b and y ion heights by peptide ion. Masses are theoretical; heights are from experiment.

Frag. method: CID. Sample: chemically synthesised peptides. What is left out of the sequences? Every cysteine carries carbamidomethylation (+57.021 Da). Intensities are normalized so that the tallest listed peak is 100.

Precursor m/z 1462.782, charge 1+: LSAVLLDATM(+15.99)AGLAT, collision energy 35
680.328/2 (y(7))
712.424/2 (b(7))
751.365/2 (y(8))
783.461/2 (b(8))
866.392/5 (y(9))
884.509/6 (b(9))
979.477/2 (y(10))
1031.544/7 (b(10))
1092.561/1 (y(11))
1102.581/16 (b(11))
1159.603/25 (b(12))
1272.687/57 (b(13))
1343.724/100 (b(14))

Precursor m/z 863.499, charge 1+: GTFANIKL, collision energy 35
260.197/8 (y(2))
373.281/10 (y(3))
377.182/10 (b(4))
487.324/15 (y(4))
491.225/18 (b(5))
558.361/26 (y(5))
604.309/100 (b(6))
705.429/21 (y(6))
732.404/10 (b(7))

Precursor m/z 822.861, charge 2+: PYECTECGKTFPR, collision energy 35
261.123/15 (b(2))
272.172/21 (y(2))
390.166/30 (b(3))
419.240/30 (y(3))
433.221/3 (y(7)(2+))
497.742/1 (y(8)(2+))
520.288/64 (y(4))
548.266/5 (y(9)(2+))
550.197/17 (b(4))
563.221/4 (b(9)(2+))
613.744/3 (b(10)(2+))
628.282/43 (y(10)(2+))
648.383/27 (y(5))
651.244/6 (b(5))
687.279/2 (b(11)(2+))
692.803/100 (y(11)(2+))
705.404/53 (y(6))
735.805/5 (b(12)(2+))
774.334/92 (y(12)(2+))
780.287/28 (b(6))
865.435/86 (y(7))
940.318/7 (b(7))
994.477/56 (y(8))
997.339/5 (b(8))
1095.525/62 (y(9))
1125.434/40 (b(9))
1226.482/16 (b(10))
1255.556/60 (y(10))
1373.550/30 (b(11))
1384.598/36 (y(11))
1470.603/5 (b(12))
1547.662/3 (y(12))

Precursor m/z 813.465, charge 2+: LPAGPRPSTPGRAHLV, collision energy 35
368.229/5 (y(3))
439.266/4 (y(4))
469.264/4 (y(9)(2+))
516.285/2 (b(11)(2+))
592.357/21 (b(6))
594.336/36 (b(12)(2+))
595.367/5 (y(5))
629.854/7 (b(13)(2+))
644.368/5 (y(12)(2+))
652.389/4 (y(6))
672.878/16 (y(13)(2+))
689.409/50 (b(7))
698.384/45 (b(14)(2+))
708.397/12 (y(14)(2+))
749.442/32 (y(7))
754.926/100 (b(15)(2+))
756.923/18 (y(15)(2+))
776.441/11 (b(8))
850.489/7 (y(8))
877.489/14 (b(9))
937.521/4 (y(9))
1031.563/4 (b(11))
1034.574/62 (y(10))
1187.664/5 (b(12))

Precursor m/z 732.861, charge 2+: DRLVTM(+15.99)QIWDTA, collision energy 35
272.135/2 (b(2))
306.130/2 (y(3))
366.689/2 (b(6)(2+))
385.219/1 (b(3))
430.718/2 (b(7)(2+))
484.288/10 (b(4))
487.260/4 (b(8)(2+))
492.209/11 (y(4))
580.300/8 (b(9)(2+))
585.336/6 (b(5))
605.293/6 (y(5))
637.814/15 (b(10)(2+))
675.348/7 (y(11)(2+))
688.337/100 (b(11)(2+))
860.429/6 (b(7))
880.387/2 (y(7))
973.514/30 (b(8))
981.435/8 (y(8))
1159.593/18 (b(9))
1193.587/2 (y(10))
1274.620/8 (b(10))

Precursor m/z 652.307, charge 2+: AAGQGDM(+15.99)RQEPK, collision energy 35
244.166/56 (y(2))
328.162/3 (b(4))
373.208/1 (y(3))
402.177/6 (b(8)(2+))
488.729/1 (y(8)(2+))
500.210/31 (b(6))
501.267/5 (y(4))
530.727/2 (b(10)(2+))
552.759/10 (y(9)(2+))
579.254/6 (b(11)(2+))
581.269/42 (y(10)(2+))
616.788/3 (y(11)(2+))
803.346/2 (b(8))
804.403/33 (y(6))
919.430/5 (y(7))
931.405/6 (b(9))
976.452/9 (y(8))
1060.448/100 (b(10))